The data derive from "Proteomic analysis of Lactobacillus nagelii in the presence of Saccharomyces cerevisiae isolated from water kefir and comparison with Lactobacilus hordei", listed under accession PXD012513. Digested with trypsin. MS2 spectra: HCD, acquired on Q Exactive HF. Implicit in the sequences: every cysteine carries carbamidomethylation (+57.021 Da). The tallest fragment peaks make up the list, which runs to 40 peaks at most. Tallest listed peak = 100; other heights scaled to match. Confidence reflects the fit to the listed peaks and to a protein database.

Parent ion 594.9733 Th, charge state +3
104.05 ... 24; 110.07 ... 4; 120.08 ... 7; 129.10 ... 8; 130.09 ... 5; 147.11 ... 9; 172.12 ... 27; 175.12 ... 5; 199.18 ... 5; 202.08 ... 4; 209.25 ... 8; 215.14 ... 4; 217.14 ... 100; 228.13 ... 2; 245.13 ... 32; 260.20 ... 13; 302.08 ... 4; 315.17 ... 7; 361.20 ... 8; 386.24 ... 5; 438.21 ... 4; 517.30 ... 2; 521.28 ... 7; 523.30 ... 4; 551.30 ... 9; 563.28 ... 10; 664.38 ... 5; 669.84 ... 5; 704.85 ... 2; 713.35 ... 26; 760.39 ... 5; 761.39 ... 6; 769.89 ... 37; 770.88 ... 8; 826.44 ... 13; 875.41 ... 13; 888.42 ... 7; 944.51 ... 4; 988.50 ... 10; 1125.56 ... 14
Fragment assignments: 104.05 (imm. M), 110.07 (imm. H), 129.10 (y1-H2O+), 130.09 (y1-NH3+), 147.11 (y1+), 202.08 (internal SN), 217.14 (a2+), 245.13 (b2+), 260.20 (y2+), 315.17 (internal ISN), 438.21 (y7++), 517.30 (y4+), 551.30 (y14+++), 563.28 (y9++), 669.84 (y11++), 704.85 (y12-NH3++), 713.35 (y12++), 760.39 (y6+), 761.39 (y13-NH3++), 769.89 (y13++), 826.44 (y14++), 875.41 (y7+), 988.50 (y8+), 1125.56 (y9+)
Proposed sequence: MLISNVHIDNEQELK
How sure: 99%
Runners-up: nothing close
Modified residues: none
Formula: C76H127N21O26S
Monoisotopic mass: 1781.8982 Da
Precursor error: -0.1 ppm
Intensity explained: 77%
Bonds covered: 11 of 14
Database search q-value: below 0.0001
From protein: Cytosine deaminase (BSQ49_04505, A0A3Q8CK31)
Location: 1-15
Order taken from the database: N5-V6, N10-E11, Q12-E13